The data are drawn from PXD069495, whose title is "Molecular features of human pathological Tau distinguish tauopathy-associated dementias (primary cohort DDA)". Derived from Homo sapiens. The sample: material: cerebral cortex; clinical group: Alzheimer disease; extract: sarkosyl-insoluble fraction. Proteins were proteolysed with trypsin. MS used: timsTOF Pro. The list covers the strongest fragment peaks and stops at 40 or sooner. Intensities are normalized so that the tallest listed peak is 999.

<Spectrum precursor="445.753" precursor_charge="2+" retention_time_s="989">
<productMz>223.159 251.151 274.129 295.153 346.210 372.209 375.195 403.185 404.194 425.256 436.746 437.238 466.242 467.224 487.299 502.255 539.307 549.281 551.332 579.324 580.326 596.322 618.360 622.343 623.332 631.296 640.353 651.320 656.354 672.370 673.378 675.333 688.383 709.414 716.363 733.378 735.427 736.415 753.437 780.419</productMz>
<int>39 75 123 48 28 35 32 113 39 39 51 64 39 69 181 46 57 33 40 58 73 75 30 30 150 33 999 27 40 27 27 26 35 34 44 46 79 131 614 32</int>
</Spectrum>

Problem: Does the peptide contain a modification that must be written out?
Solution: Modifications to report: none.

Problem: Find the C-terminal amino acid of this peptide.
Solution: R, arginine.

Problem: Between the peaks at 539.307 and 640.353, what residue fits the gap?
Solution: The distance between the peaks is 101.046, which fits the residue mass of threonine (T), 101.048.

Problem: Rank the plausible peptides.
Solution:
1) HLTNLHR	99%

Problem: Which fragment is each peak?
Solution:
- b2, 251.151
- y2-NH3, 295.153
- prec-H2O^2+, 436.746
- prec-NH3^2+, 437.238
- b4, 466.242
- y4, 539.307
- a5, 551.332
- b5, 579.324
- y5-H2O, 622.343
- y5-NH3, 623.332
- y5, 640.353
- y6-H2O, 735.427
- y6-NH3, 736.415
- y6, 753.437

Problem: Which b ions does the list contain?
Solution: b2, b4 and b5.

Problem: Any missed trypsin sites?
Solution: It has none.

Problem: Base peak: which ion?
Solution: m/z 640.353 is y5: the last 5 residues (TNLHR), charge 1+.

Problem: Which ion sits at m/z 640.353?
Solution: What appears at m/z 640.353 is y5, namely the last 5 residues (TNLHR), charge 1+.